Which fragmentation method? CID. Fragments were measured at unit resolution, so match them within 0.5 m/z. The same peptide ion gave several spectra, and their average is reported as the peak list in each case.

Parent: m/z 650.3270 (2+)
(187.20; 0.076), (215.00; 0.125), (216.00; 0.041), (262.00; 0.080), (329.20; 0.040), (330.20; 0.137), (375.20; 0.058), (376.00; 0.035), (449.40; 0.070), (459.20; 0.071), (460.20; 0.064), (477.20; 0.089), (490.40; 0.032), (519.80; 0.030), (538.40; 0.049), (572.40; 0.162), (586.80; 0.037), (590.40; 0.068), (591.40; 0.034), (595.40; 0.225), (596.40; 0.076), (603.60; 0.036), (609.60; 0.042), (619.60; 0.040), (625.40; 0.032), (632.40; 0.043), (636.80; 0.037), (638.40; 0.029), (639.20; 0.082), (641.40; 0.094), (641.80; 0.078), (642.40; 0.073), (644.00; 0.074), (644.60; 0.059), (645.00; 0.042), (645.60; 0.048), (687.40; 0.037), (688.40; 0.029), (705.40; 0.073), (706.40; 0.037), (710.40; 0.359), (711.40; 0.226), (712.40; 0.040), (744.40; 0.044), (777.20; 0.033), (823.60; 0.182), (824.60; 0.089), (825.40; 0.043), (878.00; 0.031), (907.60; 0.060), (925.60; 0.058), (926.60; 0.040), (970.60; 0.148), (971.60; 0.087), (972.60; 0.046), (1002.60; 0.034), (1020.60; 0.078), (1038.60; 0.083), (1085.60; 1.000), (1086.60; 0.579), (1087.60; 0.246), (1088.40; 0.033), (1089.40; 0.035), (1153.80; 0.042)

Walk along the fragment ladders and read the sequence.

Precursor neutral mass is 1298.639 Da (m/z 650.3270, charge state 2+).

y series from the C-terminal end, starting value H2O + H+ (19.018):
y2 262.00: +242.98 = a gap, perhaps D + K/Q, or E + N, or G + W, or R + S
y3 375.20: +113.20 = L/I
y4 538.40: +163.20 = Y
y5 595.40: +57.00 = G
y6 710.40: +115.00 = D
y7 823.60: +113.20 = L/I
y8 970.60: +147.00 = F
y9 1085.60: +115.00 = D
What is left from the last y ion to MH+: 214.05 = a gap, perhaps D + V, or L/I + T

b series, read from the N-terminus, beginning at a proton (1.007):
b2 215.00: +213.99 = a gap, perhaps D + V, or L/I + T
b3 330.20: +115.20 = D
b4 477.20: +147.00 = F
b5 590.40: +113.20 = L/I
b6 705.40: +115.00 = D
b8 925.60: +220.20 = a gap, perhaps G + Y
b9 1038.60: +113.00 = L/I
The whole peptide (MH+ - H2O) lies 243.04 above the last b ion, matching a gap, perhaps D + K/Q, or E + N, or G + W, or R + S

That gives [213.99 Da]DFLDGYL[242.98 Da]; these steps do not settle the rest. L is written for L/I.

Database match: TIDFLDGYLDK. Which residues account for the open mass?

The gap of 213.99 is TI, calculated 214.132.
The gap of 242.98 is DK, calculated 243.122.
Whole peptide: calculated 1298.639 Da, measured 1298.639.

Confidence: 99%
Annotation: 262.00 (y2); 375.20 (y3); 538.40 (y4); 595.40 (y5); 710.40 (y6); 823.60 (y7); 970.60 (y8); 1085.60 (y9); 215.00 (b2); 330.20 (b3); 477.20 (b4); 590.40 (b5); 705.40 (b6); 925.60 (b8); 1038.60 (b9); 459.20 (b4-H2O); 572.40 (b5-H2O); 687.40 (b6-H2O); 744.40 (b7-H2O); 1020.60 (b9-H2O); 187.20 (a2); 641.40 (p-H2O^2); 591.40 (b5 13C); 596.40 (y5 13C); 706.40 (b6 13C); 824.60 (y7 13C); 926.60 (b8 13C); 971.60 (y8 13C); 1086.60 (y9 13C)